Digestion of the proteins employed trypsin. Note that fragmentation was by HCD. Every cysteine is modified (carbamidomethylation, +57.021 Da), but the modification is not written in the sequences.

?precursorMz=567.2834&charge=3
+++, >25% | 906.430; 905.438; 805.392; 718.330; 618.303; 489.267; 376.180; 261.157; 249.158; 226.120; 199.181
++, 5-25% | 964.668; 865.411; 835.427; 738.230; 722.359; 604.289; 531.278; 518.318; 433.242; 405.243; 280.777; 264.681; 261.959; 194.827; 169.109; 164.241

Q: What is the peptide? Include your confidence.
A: IKYIMGEFNDLDNK [99%]

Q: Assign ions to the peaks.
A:
  261.157 y2+
  376.180 y3+
  489.267 y4+
  604.289 y5+
  718.330 y6+
  865.411 y7+
  405.243 b3+
  835.427 b7+

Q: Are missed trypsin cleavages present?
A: missed=1; after K2.

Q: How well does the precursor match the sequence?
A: By calculation the m/z is 567.2835, which means an error of -0.2 ppm.